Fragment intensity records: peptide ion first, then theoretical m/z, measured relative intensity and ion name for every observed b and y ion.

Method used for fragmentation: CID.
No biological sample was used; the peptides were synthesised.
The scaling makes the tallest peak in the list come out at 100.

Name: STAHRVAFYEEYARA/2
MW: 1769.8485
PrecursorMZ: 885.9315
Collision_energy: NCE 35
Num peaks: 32
317.193 3 y3
362.198 1 b7++
397.183 9 b4
435.733 3 b8++
451.206 1 y7++
480.257 44 y4
517.264 8 b9++
553.284 22 b5
560.259 2 y9++
581.786 10 b10++
609.299 52 y5
646.307 40 b11++
652.353 36 b6
687.844 9 y11++
723.390 20 b7
727.839 24 b12++
738.342 14 y6
756.373 22 y12++
763.357 16 b13++
791.892 15 y13++
841.408 100 b14++
842.416 32 y14++
870.458 33 b8
901.405 21 y7
1033.521 22 b9
1048.473 41 y8
1119.510 66 y9
1162.564 64 b10
1218.579 74 y10
1291.607 65 b11
1454.670 9 b12
1525.707 11 b13

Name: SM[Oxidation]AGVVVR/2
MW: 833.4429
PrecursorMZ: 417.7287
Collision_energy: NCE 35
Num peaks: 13
175.119 6 y1
235.075 32 b2
274.187 8 y2
306.112 20 b3
363.133 4 b4
373.256 25 y3
374.213 10 y7++
462.202 10 b5
472.324 6 y4
529.346 39 y5
561.270 4 b6
600.383 100 y6
660.339 4 b7

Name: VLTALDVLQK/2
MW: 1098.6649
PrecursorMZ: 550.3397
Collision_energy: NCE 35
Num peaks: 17
213.160 26 b2
275.171 3 y2
314.207 10 b3
385.245 6 b4
388.255 6 y3
444.263 19 y8++
487.324 10 y4
498.329 16 b5
500.806 3 y9++
602.351 29 y5
613.356 3 b6
712.424 6 b7
715.435 32 y6
786.472 19 y7
825.508 6 b8
887.520 100 y8
953.567 10 b9

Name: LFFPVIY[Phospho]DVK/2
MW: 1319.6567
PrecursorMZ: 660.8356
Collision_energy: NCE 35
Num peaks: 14
246.181 5 y2
261.160 26 b2
408.228 20 b3
408.699 3 y6++
457.225 7 y7++
505.281 1 b4
530.759 73 y8++
604.238 12 y4
717.322 8 y5
816.390 6 y6
913.443 100 y7
1060.511 32 y8
1075.490 7 b8
1174.558 1 b9